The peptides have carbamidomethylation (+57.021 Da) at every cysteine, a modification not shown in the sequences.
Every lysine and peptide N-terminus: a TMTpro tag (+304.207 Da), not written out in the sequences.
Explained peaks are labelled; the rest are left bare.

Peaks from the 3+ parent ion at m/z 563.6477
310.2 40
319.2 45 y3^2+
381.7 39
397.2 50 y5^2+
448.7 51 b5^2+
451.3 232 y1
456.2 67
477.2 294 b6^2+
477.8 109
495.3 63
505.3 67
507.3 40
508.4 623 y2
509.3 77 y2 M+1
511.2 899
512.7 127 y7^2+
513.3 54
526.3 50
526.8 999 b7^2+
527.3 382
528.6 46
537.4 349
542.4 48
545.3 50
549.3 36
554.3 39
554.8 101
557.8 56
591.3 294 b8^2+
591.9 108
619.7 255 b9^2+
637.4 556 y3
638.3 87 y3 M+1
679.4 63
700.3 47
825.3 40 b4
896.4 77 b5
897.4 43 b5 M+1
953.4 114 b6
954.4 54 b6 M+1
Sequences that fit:
  VNFCAGVEGK (0.99)
PTMs: only the fixed ones
Chemical formula: C62[13C]14H123N15[15N]4O21S
Theoretical neutral mass: 1687.9213 Da
Error: -0.0 ppm
Matched intensity: 59%
Bond coverage: 7 of 9
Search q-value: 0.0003
Taxon: Streptomyces formicae
Measured neutral mass: 1687.921 Da

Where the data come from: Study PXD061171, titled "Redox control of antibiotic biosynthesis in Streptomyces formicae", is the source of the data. Species: Streptomyces formicae. Sample details: material: whole-cell biomass; medium: SFM agar; time: 5 days growth. Cleaved with trypsin. Instrument: Orbitrap Eclipse, CID. Expect fragment mass errors of up to 0.5 m/z.